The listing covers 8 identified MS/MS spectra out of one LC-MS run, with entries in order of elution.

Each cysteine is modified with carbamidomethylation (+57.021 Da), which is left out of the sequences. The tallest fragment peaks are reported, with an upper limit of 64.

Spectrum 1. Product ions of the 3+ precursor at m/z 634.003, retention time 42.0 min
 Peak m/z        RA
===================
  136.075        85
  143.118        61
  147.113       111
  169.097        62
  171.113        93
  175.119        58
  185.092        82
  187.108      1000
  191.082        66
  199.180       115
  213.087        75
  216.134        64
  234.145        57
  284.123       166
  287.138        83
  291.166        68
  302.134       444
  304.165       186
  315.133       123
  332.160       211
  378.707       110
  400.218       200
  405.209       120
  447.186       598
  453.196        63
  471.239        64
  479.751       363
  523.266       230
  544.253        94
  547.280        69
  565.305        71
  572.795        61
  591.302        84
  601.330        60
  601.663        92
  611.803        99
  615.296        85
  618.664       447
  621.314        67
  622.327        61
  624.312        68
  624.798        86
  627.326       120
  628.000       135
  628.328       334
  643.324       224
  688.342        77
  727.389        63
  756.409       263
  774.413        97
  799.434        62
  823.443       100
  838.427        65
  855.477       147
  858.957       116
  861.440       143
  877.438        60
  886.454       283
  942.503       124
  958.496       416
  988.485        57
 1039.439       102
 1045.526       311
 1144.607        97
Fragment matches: 147.11 = y1 | 378.71 = b7++ | 471.24 = y8-NH3++ | 479.75 = y8++ | 523.27 = y9++ | 544.25 = b5 | 547.28 = y4 | 572.80 = y10++ | 591.30 = y16+++ | 628.00 = prec-H2O+++ | 628.33 = prec-NH3+++ | 643.32 = b6 | 756.41 = b7 | 774.41 = y6 | 855.48 = b8 | 861.44 = y7 | 877.44 = b16++ | 886.45 = y16++ | 942.50 = b9 | 958.50 = y8 | 1045.53 = y9 | 1144.61 = y10
Sequences that fit:
- KPASCVLVSPSNLERDK (prob. 0.99)
Bonds covered: 10 of 16
From protein: Zinc finger protein 462 (ZNF462, Q96JM2)
Taxon: Homo sapiens

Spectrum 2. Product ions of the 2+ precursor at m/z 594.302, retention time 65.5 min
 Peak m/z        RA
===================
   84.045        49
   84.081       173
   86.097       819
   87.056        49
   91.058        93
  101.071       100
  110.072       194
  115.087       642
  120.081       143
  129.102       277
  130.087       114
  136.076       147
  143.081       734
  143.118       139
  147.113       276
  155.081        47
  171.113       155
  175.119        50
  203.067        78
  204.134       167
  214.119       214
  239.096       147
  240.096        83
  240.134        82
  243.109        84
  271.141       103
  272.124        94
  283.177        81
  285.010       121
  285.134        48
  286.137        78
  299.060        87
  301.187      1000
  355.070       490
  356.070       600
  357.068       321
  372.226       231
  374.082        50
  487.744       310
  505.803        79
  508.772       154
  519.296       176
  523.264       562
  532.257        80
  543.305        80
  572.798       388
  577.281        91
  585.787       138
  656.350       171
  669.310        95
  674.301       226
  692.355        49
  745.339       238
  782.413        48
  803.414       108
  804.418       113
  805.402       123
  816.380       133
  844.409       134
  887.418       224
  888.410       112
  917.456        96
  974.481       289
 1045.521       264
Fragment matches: 84.08 = imm(K-NH3) | 87.06 = imm(N) | 110.07 = imm(H) | 115.09 = a1 | 120.08 = imm(F) | 129.10 = y1-H2O | 130.09 = y1-NH3 | 143.08 = b1 | 147.11 = y1 | 155.08 = int PG | 204.13 = y2 | 214.12 = b2 | 243.11 = int AGN | 271.14 = b3 | 283.18 = y3-H2O | 285.13 = int FH | 301.19 = y3 | 372.23 = y4 | 487.74 = y9++ | 519.30 = y5 | 523.26 = y10++ | 532.26 = b5 | 585.79 = prec-NH3++ | 656.35 = y6 | 669.31 = b6 | 803.41 = y7 | 816.38 = b7 | 887.42 = b8 | 917.46 = y8 | 974.48 = y9 | 1045.52 = y10
Sequences that fit:
- (carb)-VAGNFHFAPGK (prob. 0.99)
Bonds covered: 10 of 10
From protein: Endoplasmic reticulum-Golgi intermediate compartment protein 3 (ERGIC3, Q9Y282)
Taxon: Homo sapiens

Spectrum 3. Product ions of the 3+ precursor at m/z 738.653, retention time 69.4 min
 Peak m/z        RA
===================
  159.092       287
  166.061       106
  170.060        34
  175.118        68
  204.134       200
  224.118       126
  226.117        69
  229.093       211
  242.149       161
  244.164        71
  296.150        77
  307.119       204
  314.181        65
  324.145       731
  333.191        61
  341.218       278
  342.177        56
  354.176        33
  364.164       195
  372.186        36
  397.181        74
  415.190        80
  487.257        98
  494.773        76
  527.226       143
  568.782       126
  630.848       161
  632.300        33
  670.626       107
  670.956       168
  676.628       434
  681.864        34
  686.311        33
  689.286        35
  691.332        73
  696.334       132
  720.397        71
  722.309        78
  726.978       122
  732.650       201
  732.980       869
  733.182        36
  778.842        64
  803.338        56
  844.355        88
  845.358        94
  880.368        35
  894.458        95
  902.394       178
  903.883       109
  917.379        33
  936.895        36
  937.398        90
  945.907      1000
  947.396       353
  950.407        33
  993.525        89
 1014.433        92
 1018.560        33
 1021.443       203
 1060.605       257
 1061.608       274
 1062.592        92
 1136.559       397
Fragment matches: 159.09 = imm(W) | 204.13 = y2 | 296.15 = a2 | 324.15 = b2 | 364.16 = y3 | 527.23 = y4 | 676.63 = y16+++ | 732.65 = prec-H2O+++ | 732.98 = prec-NH3+++ | 778.84 = b12++ | 844.36 = y6 | 845.36 = y6 isotope | 902.39 = y14++ | 917.38 = b14-NH3++ | 936.90 = y15-H2O++ | 937.40 = y15-NH3++ | 945.91 = y15++ | 1014.43 = y16++
Sequences that fit:
- WHSGERPFVCNWMYCGK (prob. 0.99)
Bonds covered: 8 of 16
From protein: Transcription factor Sp3 (SP3, Q02447)
Taxon: Homo sapiens

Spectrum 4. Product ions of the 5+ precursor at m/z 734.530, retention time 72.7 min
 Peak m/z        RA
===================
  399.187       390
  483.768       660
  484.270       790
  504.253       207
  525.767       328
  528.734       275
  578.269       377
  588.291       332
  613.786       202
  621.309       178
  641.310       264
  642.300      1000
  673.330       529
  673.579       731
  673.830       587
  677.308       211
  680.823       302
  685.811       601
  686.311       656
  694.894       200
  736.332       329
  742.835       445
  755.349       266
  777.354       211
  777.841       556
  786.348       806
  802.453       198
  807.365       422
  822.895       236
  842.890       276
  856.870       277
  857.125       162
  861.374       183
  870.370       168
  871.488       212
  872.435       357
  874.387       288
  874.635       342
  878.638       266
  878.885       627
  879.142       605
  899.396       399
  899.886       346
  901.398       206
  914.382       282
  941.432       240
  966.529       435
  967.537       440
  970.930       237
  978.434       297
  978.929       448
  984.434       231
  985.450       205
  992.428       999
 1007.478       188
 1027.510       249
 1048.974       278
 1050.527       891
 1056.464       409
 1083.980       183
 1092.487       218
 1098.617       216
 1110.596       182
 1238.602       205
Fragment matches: 504.25 = y5 | 528.73 = y9++ | 578.27 = y10++ | 613.79 = y11++ | 641.31 = y6 | 642.30 = y12++ | 677.31 = y13-NH3++ | 685.81 = y13++ | 686.31 = y13++ isotope | 742.84 = y14++ | 755.35 = y7 | 777.35 = y23+++ | 777.84 = y15-NH3++ | 786.35 = y15++ | 842.89 = y16++ | 899.40 = b19++ | 941.43 = y8 | 984.43 = y19-NH3++ | 992.43 = b20++ | 1048.97 = b21++ | 1056.46 = y9 | 1083.98 = b22-NH3++ | 1092.49 = b22++
Sequences that fit:
- GVAGGSSTWFHNHSNSGGGWLSNSGAVDWNHNGTGR at M+1 (prob. 0.90)
Bonds covered: 14 of 35
From protein: Zinc finger protein 106 (ZNF106, Q9H2Y7)
Taxon: Homo sapiens

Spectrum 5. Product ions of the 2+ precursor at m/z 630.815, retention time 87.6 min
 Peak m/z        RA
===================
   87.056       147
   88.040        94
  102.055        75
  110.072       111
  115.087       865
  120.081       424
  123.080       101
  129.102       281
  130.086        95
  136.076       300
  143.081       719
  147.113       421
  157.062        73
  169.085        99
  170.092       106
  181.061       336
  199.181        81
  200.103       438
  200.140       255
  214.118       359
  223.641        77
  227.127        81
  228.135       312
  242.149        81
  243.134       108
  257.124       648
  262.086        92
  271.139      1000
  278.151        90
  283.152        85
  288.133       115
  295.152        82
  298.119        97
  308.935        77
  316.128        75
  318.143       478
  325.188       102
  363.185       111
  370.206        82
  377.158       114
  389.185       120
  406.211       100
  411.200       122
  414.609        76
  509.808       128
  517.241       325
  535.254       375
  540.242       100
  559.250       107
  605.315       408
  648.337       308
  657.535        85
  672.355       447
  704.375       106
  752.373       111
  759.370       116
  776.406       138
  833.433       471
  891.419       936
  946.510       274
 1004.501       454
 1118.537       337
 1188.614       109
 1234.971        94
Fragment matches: 87.06 = imm(N) | 88.04 = imm(D) | 102.06 = imm(E) | 115.09 = a1 | 129.10 = y1-H2O | 130.09 = y1-NH3 | 143.08 = b1 | 147.11 = y1 | 200.14 = int NL-CO | 228.14 = int NL | 242.15 = int QL | 243.13 = int LE | 257.12 = b2 | 278.15 = y2 | 370.21 = b3 | 389.19 = y3-NH3 | 406.21 = y3 | 517.24 = y4-H2O | 535.25 = y4 | 648.34 = y5 | 759.37 = y6-NH3 | 776.41 = y6 | 891.42 = y7 | 1004.50 = y8 | 1118.54 = y9
Sequences that fit:
- (carb)-VNLDQLEQMK (prob. 0.99)
Bonds covered: 9 of 9
From protein: Zinc finger protein 462 (ZNF462, Q96JM2)
Taxon: Homo sapiens

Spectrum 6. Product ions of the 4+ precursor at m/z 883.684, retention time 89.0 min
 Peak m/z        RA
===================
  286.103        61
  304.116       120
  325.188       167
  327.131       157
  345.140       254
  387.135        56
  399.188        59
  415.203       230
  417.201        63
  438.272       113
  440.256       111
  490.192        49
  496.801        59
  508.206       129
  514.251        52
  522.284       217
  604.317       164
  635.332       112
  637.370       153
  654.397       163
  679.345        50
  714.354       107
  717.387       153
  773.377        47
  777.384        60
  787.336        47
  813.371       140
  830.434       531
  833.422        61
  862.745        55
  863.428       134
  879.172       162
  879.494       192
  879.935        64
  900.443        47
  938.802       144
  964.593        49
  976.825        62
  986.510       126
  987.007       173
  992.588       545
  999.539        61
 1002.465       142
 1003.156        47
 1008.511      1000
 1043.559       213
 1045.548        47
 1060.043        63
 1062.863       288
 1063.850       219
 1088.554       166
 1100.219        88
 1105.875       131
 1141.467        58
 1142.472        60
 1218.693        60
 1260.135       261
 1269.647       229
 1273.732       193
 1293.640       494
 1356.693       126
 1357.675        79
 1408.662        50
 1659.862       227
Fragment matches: 325.19 = int PLN | 327.13 = b3-H2O | 345.14 = b3 | 438.27 = int PLNL | 490.19 = b4-H2O | 508.21 = b4 | 862.75 = y21+++ | 879.17 = prec-NH3++++ | 900.44 = y22+++ | 1008.51 = y25+++ | 1062.86 = y26+++ | 1105.88 = y27+++ | 1269.65 = b21++ | 1293.64 = y21++ | 1408.66 = y11
Sequences that fit:
- NTEYPLNLPVEDIQKRPDQTWVQCDACLK at M+1 (prob. 0.90)
Bonds covered: 7 of 28
From protein: MORC family CW-type zinc finger protein 3 (MORC3, Q14149)
Taxon: Homo sapiens
Probable co-eluting peptide: TLRPSVPQIPECPICGKPFLTLK (3+, m/z 884.49): 654.40 = b6 | 992.59 = b9 | 1218.69 = b11 | 1273.73 = y11 | 1659.86 = y14

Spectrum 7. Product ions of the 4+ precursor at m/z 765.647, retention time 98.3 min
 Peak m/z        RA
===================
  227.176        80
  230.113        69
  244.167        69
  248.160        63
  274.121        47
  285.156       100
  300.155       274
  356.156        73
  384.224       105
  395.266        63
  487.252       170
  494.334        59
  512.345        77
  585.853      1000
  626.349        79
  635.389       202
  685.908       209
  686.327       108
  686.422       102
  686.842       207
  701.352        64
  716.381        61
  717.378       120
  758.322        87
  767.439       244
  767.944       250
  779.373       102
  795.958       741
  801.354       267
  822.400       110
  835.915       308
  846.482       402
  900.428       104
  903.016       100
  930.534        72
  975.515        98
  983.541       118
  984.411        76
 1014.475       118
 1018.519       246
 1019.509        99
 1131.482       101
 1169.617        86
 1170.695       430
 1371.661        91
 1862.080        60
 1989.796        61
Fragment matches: 230.11 = int TQ | 248.16 = y2 | 274.12 = int LC | 356.16 = b4-H2O | 487.25 = b5 | 585.85 = y11++ | 635.39 = y12++ | 685.91 = y13++ | 767.44 = y14++ | 767.94 = y14++ isotope | 795.96 = y15++ | 846.48 = y16++ | 903.02 = y17++ | 1170.70 = y11
Sequences that fit:
- GSTQLFCSTLCLTGYTVPPARPPPPLTK (prob. 0.90)
Bonds covered: 9 of 27
From protein: Zinc finger MYM-type protein 4 (ZMYM4, Q5VZL5)
Taxon: Homo sapiens

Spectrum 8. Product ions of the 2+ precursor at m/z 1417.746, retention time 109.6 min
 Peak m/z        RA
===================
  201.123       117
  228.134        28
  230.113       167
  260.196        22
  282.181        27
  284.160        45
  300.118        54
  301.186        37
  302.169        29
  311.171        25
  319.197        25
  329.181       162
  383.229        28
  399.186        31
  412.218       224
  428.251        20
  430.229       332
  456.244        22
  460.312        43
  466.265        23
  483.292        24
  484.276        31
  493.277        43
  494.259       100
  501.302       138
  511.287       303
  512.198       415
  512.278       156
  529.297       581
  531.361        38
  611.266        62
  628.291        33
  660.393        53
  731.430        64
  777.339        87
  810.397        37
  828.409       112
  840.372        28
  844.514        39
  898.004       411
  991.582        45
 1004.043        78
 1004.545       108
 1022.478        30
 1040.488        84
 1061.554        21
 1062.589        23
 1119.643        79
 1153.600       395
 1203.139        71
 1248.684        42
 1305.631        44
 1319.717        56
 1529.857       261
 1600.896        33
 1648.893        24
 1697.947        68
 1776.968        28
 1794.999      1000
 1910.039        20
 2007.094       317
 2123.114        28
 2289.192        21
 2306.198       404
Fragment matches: 201.12 = b2 | 228.13 = int QV | 230.11 = int TQ | 260.20 = y2 | 282.18 = int APL | 284.16 = b3-H2O | 300.12 = int PSD | 302.17 = b3 | 311.17 = int VTQ-H2O | 329.18 = int VTQ | 399.19 = int VPSD | 412.22 = b4-H2O | 428.25 = int VTQV | 430.23 = b4 | 460.31 = y4 | 501.30 = a5 | 511.29 = b5-H2O | 512.20 = int PSDPD | 529.30 = b5 | 660.39 = y6 | 731.43 = y7 | 810.40 = b8-H2O | 828.41 = b8 | 844.51 = y8 | 898.00 = y18++ | 991.58 = y9 | 1004.04 = y20++ | 1004.55 = y20++ isotope | 1022.48 = b10-H2O | 1040.49 = b10 | 1061.55 = y21++ | 1119.64 = y11 | 1153.60 = y23++ | 1203.14 = y24++ | 1248.68 = y12 | 1305.63 = b13 | 1319.72 = y13 | 1529.86 = y15 | 1600.90 = y16 | 1697.95 = y17 | 1795.00 = y18 | 1910.04 = y19 | 2007.09 = y20 | 2306.20 = y23
Sequences that fit:
- TVTQVPSDPDPPAPLAEGAFLAEASLLK (prob. 0.99)
Bonds covered: 20 of 27
From protein: Zinc finger protein 687 (ZNF687, Q8N1G0)
Taxon: Homo sapiens

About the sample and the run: Sample organism: Homo sapiens. Recorded for this sample: strain: U2OS; treatment: hydroxyurea; time: 2 h; extract: His10-SUMO-2 conjugate purification (denaturing). Protease used: trypsin. The peptide ions were fragmented by HCD.